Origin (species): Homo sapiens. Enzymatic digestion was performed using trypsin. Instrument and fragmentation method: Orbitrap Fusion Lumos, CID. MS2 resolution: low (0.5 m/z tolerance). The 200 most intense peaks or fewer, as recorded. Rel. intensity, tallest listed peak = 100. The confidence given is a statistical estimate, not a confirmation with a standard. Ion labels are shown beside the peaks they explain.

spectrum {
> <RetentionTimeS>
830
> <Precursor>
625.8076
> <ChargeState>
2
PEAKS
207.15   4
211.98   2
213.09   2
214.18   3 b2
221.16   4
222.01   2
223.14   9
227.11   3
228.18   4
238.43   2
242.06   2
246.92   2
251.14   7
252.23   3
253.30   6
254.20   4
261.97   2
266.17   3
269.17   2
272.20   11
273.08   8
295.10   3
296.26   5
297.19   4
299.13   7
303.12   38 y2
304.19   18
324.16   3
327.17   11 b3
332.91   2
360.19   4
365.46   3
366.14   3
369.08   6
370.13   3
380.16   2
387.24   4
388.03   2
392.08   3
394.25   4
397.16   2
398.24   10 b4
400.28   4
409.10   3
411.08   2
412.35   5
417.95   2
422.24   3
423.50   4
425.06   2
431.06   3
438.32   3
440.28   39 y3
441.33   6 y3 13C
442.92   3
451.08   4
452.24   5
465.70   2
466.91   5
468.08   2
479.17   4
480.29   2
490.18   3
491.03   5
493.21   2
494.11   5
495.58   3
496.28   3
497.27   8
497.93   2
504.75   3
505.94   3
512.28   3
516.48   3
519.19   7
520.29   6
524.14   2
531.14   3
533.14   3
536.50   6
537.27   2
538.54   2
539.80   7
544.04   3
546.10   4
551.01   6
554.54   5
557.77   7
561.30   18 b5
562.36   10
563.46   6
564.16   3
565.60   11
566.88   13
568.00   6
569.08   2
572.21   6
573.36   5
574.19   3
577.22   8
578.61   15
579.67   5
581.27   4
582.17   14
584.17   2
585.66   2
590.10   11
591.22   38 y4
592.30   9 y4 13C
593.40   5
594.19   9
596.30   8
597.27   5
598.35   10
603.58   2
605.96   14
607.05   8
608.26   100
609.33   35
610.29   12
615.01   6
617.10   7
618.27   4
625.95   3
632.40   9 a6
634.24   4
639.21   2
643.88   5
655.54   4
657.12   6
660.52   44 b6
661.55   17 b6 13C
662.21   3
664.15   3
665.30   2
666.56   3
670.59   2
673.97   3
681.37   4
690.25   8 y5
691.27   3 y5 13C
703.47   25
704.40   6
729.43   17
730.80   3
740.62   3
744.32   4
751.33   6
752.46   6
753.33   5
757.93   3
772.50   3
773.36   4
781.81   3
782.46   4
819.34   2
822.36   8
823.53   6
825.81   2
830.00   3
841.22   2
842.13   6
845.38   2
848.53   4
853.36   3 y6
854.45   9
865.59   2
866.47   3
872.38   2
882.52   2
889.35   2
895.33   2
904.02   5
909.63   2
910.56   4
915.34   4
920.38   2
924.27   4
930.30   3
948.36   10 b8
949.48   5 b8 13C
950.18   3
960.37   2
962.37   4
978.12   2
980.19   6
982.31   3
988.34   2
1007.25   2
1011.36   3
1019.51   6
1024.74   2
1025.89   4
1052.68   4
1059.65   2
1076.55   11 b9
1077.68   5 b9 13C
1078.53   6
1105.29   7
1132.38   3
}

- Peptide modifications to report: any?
  Yes, modified as follows: trioxidation on C7.

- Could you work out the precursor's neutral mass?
  Evaluating 2 × (m/z − 1.00728) gives 1249.601 Da.

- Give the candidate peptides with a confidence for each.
  RGLAYVC(triox)HQR (confidence 90%)

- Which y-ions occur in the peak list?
  y2, y3, y4, y5 and y6.